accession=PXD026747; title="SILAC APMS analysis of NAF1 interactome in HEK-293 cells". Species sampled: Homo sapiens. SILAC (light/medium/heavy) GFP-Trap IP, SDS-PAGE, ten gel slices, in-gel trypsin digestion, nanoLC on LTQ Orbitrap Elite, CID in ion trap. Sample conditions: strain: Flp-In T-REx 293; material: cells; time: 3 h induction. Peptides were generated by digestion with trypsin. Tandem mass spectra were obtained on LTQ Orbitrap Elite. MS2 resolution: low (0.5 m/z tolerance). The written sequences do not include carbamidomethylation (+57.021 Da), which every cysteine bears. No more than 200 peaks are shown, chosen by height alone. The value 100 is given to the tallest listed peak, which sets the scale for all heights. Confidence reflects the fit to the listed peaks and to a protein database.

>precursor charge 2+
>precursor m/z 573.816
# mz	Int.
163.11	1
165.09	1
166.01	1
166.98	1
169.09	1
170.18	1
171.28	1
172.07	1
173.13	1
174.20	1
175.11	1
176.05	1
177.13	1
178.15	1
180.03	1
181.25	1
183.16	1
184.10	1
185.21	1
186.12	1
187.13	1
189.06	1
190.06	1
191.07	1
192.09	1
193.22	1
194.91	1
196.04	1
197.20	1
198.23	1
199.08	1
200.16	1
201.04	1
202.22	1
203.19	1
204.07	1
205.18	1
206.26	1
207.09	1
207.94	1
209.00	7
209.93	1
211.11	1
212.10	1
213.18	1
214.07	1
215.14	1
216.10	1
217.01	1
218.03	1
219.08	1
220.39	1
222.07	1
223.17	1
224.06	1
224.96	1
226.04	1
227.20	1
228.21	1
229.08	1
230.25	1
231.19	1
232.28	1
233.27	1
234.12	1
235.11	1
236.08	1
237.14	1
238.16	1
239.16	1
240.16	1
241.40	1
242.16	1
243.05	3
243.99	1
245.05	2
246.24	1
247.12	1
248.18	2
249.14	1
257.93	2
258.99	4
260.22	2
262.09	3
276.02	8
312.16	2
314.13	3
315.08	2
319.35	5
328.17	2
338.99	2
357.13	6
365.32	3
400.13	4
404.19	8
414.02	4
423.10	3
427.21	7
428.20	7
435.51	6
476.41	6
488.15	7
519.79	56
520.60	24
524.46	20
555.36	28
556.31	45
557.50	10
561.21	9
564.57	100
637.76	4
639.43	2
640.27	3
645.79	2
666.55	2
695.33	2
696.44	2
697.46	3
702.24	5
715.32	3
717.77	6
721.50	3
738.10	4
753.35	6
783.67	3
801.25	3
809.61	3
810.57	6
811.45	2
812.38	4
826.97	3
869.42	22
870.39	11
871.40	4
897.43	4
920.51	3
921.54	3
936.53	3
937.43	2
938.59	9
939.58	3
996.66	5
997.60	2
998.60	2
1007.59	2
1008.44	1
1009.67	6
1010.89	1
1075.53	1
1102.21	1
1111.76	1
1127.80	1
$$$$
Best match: HAQSGTIMAVK(+4) (confidence 0.90)
Formula: C48H79[2H]4N15O15S; Monoisotopic mass: 1145.6165 Da; Matched intensity: 29%; Backbone bonds with an ion: 7 of 10; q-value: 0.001; Protein's organism: Homo sapiens; Measured neutral mass: 1145.617 Da; Residues whose order the peaks leave open: S4-G5, T6-I7, M8-A9
Matched peaks:
666.55	y(6)
810.57	y(8)
938.59	y(9)
1009.67	y(10)
695.33	b(7)
897.43	b(9)
996.66	b(10)
920.51	y(9)-H2O
319.35	b(3)-H2O
869.42	a(9)
564.57	p-H2O^2
811.45	y(8) 13C
939.58	y(9) 13C
997.60	b(10) 13C